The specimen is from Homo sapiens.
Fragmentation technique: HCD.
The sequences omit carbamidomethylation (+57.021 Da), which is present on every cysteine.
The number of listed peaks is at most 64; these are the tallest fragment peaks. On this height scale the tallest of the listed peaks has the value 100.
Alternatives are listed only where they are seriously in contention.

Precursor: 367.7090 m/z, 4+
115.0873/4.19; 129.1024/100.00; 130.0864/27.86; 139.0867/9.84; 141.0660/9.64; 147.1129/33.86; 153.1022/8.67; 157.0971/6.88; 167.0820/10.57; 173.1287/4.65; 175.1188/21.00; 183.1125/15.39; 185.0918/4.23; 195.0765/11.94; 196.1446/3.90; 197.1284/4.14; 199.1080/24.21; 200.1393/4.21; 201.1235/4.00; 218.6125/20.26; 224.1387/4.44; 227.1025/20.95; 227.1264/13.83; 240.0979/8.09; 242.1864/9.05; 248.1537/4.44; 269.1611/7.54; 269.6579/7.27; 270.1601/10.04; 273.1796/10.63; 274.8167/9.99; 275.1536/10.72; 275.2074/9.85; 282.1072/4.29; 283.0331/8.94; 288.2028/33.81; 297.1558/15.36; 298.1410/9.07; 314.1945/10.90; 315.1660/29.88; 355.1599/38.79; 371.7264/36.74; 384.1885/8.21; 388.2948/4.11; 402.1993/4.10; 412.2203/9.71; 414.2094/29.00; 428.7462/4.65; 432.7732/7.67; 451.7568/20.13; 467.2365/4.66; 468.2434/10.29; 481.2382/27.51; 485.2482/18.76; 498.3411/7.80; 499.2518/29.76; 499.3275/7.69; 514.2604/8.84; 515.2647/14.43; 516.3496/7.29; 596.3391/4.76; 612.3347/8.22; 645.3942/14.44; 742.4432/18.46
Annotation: y1+ +K 147.1129, y2+ +K 275.2074, y3+ +L 388.2948, y4+ +Q 516.3496, y5+ +E 645.3942, y6+ +P 742.4432, y6++ 371.7264, y6+++ 248.1537, y7++ +N 428.7462, b2+ +KA 200.1393, b3+ +D 315.1660, b4+ +P 412.2203, b5+ +S 499.2518, b6+ +L 612.3347, y1-H2O+ 129.1024, y1-NH3+ 130.0864, y4-H2O+ 498.3411, y4-NH3+ 499.3275, y5-H2O++ 314.1945, b2-NH3+ 183.1125, b3-H2O+ 297.1558, b3-NH3+ 298.1410, b5-H2O+ 481.2382, internal PEQ 355.1599, internal PEQL 468.2434, internal PEQLK 596.3391
Possible sequences:
  KADPSLNPEQLKK 0.99
PTMs: none
Formula: C64H110N18O21
Mass error: -1.6 ppm
Explained intensity: 54%
Backbone bonds with an ion: 11 of 12
Protein match: Protein kinase C and casein kinase substrate in neurons protein 2 (PACSIN2, Q9UNF0)
Protein positions: 177-189
Residues the ladder does not order: K1-A2